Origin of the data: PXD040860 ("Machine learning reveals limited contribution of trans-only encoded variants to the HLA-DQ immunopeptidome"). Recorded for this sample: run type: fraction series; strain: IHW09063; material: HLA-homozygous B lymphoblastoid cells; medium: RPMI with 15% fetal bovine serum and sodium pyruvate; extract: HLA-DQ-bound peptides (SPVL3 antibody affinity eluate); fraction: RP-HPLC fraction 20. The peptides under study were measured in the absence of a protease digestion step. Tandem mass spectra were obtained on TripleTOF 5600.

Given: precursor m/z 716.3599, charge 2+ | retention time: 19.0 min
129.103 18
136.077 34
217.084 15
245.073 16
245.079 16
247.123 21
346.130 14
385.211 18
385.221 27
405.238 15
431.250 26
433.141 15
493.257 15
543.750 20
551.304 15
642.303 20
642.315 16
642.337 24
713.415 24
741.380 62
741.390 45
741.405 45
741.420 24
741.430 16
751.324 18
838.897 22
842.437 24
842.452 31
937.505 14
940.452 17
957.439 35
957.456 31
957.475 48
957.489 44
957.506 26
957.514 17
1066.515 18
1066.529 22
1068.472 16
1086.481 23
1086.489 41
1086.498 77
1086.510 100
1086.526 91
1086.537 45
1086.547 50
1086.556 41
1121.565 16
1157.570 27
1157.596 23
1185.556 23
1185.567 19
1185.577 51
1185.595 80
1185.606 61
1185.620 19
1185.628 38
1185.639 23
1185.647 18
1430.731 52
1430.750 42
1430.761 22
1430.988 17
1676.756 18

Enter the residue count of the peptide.
It contains 13 residues.

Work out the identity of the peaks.
247.123 (y2); 385.221 (b3); 543.750 (b10(2+)); 642.315 (b6); 741.390 (b7); 842.437 (b8); 940.452 (b9-17); 957.456 (b9); 1068.472 (b10-18); 1086.510 (b10); 1157.570 (a11); 1185.577 (b11)

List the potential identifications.
RLDEAGVTDEVLD
Match probability: 99%